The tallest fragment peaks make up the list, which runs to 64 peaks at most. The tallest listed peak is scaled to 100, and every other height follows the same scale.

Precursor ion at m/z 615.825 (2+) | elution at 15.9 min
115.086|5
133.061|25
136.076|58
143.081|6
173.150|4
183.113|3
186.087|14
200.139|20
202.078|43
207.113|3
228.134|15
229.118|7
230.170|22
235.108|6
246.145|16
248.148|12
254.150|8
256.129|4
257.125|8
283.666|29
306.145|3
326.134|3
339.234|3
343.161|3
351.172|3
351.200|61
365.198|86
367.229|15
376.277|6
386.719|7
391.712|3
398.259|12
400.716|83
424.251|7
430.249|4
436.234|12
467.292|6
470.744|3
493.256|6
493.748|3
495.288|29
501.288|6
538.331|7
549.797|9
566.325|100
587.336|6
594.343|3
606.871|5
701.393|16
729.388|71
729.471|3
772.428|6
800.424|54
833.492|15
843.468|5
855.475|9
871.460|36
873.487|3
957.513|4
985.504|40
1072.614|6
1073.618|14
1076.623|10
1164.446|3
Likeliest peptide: [TMT6plex]-HGAAYAANLN
Assignment confidence: 99%
Also possible: none in contention
Theoretical neutral mass: 1229.6356 Da; Matched intensity: 72%; Bond coverage: 9 of 9; Precursor neutral mass: 1229.635 Da; Termini: one end was not made by the enzyme
Annotation:
m/z 566.325: b4
m/z 365.198: b5++
m/z 400.716: b6++
m/z 729.388: b5
m/z 136.076: imm(Y)
m/z 800.424: b6
m/z 985.504: b8
m/z 871.460: b7
m/z 495.288: b3
m/z 133.061: y1
m/z 230.170: whole tag
m/z 246.145: y2
m/z 701.393: a5
m/z 228.134: y2-H2O
m/z 367.229: b1
m/z 186.087: int(AN)
m/z 436.234: b7++
m/z 549.797: b9++
m/z 257.125: int(AAN)
m/z 538.331: a4
m/z 229.118: y2-NH3
m/z 424.251: b2
m/z 143.081: int(AA)
m/z 235.108: int(AY)
m/z 467.292: a3
m/z 772.428: a6
m/z 493.256: b8++
m/z 115.086: int(AA-CO)
m/z 843.468: a7
m/z 957.513: a8
m/z 391.712: b6-H2O++
m/z 207.113: int(AY-CO)
m/z 339.234: a1
m/z 343.161: y3-NH3
m/z 306.145: int(AAY)

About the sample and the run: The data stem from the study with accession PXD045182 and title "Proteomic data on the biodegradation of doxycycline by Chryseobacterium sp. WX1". The sample material stems from Chryseobacterium sp. P567. The sample: strain: WX1; material: cells; time: 24 h; medium: doxycycline degradation medium. The enzyme used for digestion was trypsin. Measured on Orbitrap Exploris 480 (HCD).